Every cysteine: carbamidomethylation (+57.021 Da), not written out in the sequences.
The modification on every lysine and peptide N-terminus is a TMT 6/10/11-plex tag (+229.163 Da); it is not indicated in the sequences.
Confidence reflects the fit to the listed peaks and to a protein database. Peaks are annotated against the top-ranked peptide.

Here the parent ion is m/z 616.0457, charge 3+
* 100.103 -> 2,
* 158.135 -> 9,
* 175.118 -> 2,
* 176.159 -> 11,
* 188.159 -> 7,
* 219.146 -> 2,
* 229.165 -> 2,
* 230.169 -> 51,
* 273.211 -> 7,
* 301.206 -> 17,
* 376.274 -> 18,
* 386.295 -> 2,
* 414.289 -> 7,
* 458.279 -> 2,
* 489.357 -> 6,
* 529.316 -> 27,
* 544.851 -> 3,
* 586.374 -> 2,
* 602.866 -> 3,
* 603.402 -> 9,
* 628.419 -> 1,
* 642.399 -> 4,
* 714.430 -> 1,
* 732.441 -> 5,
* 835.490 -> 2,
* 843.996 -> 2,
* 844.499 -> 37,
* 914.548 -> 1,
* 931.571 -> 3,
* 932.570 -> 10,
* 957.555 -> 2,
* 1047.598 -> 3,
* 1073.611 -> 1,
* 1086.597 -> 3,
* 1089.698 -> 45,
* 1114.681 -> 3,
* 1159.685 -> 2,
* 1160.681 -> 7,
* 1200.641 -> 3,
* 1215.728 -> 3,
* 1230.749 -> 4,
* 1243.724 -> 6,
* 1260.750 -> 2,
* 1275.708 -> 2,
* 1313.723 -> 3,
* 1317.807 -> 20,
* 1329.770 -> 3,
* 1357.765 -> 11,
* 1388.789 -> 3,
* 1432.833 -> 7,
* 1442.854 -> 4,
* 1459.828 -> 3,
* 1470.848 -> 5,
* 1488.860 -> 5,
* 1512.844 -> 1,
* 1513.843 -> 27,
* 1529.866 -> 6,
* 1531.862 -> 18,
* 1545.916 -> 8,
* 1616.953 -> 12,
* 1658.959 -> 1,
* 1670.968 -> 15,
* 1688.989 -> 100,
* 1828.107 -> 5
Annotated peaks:
230.169  intact tag
273.211  a1
301.206  b1
376.274  y1
386.295  a2
414.289  b2
489.357  y2
529.316  b3
586.374  y3-NH3
602.866  y6^2+
603.402  y3
642.399  b4
714.430  y4-H2O
732.441  y4
1089.698  y5
1114.681  b6
1215.728  a7
1243.724  b7
1317.807  y7
1329.770  a8
1357.765  b8
1432.833  y8
1442.854  a9
1470.848  b9
1545.916  y9
Likeliest peptide: ALDIDKENIK
Match confidence: 99%
Formula: C74[13C]12H147N16[15N]3O24
Neutral mass: 1845.115 Da
Order taken from the database: none

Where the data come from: This one is from Nematostella vectensis. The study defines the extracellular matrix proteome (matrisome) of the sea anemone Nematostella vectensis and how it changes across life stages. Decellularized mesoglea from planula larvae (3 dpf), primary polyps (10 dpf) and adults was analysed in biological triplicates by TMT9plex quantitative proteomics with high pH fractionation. Conditions of this sample: material: decellularized mesoglea (extracellular matrix). Digestion: trypsin. Mass spectrometer used: Q Exactive.